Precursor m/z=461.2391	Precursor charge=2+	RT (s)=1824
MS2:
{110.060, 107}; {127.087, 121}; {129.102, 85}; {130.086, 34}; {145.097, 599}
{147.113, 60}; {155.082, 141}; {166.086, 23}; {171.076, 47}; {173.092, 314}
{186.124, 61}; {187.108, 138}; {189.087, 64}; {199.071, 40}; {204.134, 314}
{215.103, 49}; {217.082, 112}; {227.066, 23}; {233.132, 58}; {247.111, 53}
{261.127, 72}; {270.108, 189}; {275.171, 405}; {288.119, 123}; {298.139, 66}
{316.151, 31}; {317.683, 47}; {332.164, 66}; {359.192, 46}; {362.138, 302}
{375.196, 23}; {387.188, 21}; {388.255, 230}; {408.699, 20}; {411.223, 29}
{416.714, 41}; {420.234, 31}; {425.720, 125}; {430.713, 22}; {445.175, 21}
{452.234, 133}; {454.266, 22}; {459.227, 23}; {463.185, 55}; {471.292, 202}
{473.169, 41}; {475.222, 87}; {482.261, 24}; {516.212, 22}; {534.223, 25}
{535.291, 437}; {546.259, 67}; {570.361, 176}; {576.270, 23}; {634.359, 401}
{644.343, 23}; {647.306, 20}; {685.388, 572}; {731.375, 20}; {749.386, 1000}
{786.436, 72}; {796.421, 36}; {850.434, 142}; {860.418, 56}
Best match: ATDVM[Oxidation]IAGK, 99%
Mods: oxidation on M5 | Chemical formula: C38H68N10O14S | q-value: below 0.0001 | Protein match: Adenosylhomocysteinase (CHLRE_03g204250v5, A8IXE0) | Protein positions: 254-262 | Protein's organism: Chlamydomonas reinhardtii | Measured neutral mass: 920.464 Da | Order not shown by the fragments: none
Assigned peaks:
ion	m/z
y1-H2O	129.10
y1-NH3	130.09
a2	145.10
y1	147.11
b2-H2O	155.08
b2	173.09
y2-H2O	186.12
y2-NH3	187.11
TD-CO internal	189.09
TD-H2O internal	199.07
y2	204.13
DV internal	215.10
TD internal	217.08
M[Oxidation]I-CO internal	233.13
VM[Oxidation] internal	247.11
M[Oxidation]I internal	261.13
b3-H2O	270.11
y3	275.17
b3	288.12
TDV-H2O internal	298.14
TDV internal	316.15
y6++	317.68
M[Oxidation]IA internal	332.16
a4	359.19
DVM[Oxidation] internal	362.14
y7++	375.20
b4	387.19
y4	388.26
y8-H2O++	416.71
y8++	425.72
parent-H2O++	452.23
TDVM[Oxidation] internal	463.19
y5-CH4SO	471.29
DVM[Oxidation]I internal	475.22
b5-H2O	516.21
b5	534.22
y5	535.29
y6-CH4SO	570.36
y6	634.36
b6	647.31
y7-CH4SO	685.39
y7-H2O	731.38
y7	749.39
y8-CH4SO	786.44
y8	850.43

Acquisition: The sample was prepared from Chlamydomonas reinhardtii. Experimental condition: material: soluble secretome of mating gametes; extract: SDS-PAGE gel slice, tryptic digest. Digestion was done with trypsin. What were the spectra measured on? Orbitrap Fusion.